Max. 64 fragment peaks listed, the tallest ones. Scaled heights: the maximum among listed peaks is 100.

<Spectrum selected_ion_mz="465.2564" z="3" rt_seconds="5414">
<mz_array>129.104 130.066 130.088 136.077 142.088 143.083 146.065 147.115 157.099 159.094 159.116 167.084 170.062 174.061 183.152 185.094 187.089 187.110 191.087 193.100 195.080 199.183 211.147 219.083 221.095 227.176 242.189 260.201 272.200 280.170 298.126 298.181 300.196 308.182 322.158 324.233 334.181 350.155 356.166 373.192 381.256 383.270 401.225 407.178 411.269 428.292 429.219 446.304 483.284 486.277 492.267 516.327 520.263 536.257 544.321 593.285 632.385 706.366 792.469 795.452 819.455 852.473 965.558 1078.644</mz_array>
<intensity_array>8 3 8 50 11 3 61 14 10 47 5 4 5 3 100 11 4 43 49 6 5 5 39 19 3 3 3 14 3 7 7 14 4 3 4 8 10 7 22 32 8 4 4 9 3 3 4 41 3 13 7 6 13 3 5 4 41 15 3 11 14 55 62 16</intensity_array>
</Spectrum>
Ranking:
1. MSPILGYWK(cm)IK, 75%
Peak annotations: y1-H2O (129.104), y1-NH3 (130.088), imm(Y) (136.077), y1 (147.115), int SP-CO (157.099), imm(W) (159.094), int SP-H2O (167.084), int PI-CO (183.152), int SP (185.094), a2 (191.087), int GY-CO (193.100), int IL-CO (199.183), int PI (211.147), b2 (219.083), int GY (221.095), int IL (227.176), y2-H2O (242.189), y2 (260.201), int K(cm)I-CO (272.200), int SPI-H2O (280.170), b3-H2O (298.126), int SPI (298.181), int K(cm)I (300.196), y4-NH3^2+ (308.182), int YW-CO (322.158), int PIL (324.233), int LGY (334.181), int YW (350.155), int WK(cm) (373.192), int PILG (381.256), a4 (401.225), int GYW (407.178), int SPIL (411.269), y3-H2O (428.292), b4 (429.219), y3 (446.304), y7^2+ (483.284), int WK(cm)I (486.277), int LGYW (520.263), int YWK(cm) (536.257), int PILGY (544.321), y4 (632.385), y5 (795.452), y6 (852.473), y7 (965.558), y8 (1078.644)

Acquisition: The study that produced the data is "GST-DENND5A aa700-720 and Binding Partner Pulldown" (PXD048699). The sample was obtained from Rattus norvegicus. Affinity pull-down from embryonic rat brain lysate using a GST-fusion of a DENND5A fragment (amino acids 700-720) to identify its binding partners, such as MUPP1 and PALS1. Peptides were produced with trypsin as the protease. Instrument | Orbitrap Fusion.